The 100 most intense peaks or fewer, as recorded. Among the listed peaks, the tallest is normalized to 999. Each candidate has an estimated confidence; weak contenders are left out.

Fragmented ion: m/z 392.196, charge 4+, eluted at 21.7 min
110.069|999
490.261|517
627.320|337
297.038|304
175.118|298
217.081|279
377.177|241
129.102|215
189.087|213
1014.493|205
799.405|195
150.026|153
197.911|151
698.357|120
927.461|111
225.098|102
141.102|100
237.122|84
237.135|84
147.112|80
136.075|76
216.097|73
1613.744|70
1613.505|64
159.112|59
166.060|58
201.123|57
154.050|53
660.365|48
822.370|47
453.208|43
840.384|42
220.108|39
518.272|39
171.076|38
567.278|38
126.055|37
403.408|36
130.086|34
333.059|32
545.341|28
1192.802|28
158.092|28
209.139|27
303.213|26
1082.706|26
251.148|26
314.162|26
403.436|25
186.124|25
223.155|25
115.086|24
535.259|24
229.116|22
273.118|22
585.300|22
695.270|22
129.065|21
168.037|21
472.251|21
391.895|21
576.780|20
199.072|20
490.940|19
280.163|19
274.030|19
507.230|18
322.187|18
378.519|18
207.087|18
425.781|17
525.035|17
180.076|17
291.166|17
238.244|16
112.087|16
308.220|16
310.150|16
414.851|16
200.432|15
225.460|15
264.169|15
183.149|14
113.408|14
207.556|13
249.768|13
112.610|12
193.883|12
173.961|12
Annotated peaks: 175.12 = y1 +R | 377.18 = y3 +SD | 490.26 = y4 +L | 627.32 = y5 +H | 314.16 = y5++ | 698.36 = y6 +A | 799.41 = y7 +T | 927.46 = y8 +Q | 1014.49 = y9 +S | 158.09 = y1-NH3 | 273.12 = y2-NH3 | 472.25 = y4-H2O | 237.12 = y4-NH3++ | 567.28 = y10-H2O++ | 159.11 = a2 | 189.09 = int SE-CO | 199.07 = int SE-H2O | 201.12 = int LS | 207.09 = int HS-H2O | 209.14 = int VH-CO | 216.10 = int SQ | 217.08 = int SE | 223.16 = int HL-CO | 225.10 = int HS | 229.12 = int EV | 237.14 = int VH | 251.15 = int HL | 310.15 = int TAH | 322.19 = int AHL | 453.21 = int SEVH | 110.07 = imm. H | 112.09 = imm. R-NH3
Candidate peptides:
* VSEVHSQTAHLSDR [confident]
PTMs: none; Calculated mass: 1564.7594 Da; Bond coverage: 8 of 13; Source protein: Putative ribonucleic acid binding protein S1 (G4VJB4); Taxon: Schistosoma mansoni; Residues the ladder does not order: V1-H5, S12-D13

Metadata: The sample comes from Schistosoma mansoni. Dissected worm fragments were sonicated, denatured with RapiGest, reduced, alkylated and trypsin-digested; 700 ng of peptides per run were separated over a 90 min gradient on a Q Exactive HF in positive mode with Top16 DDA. Experimental condition: material: esophageal fragment of adult worm; time: adult, 45 days after mouse infection. Enzymatic digestion was performed using trypsin. The peptides were measured on Q Exactive HF.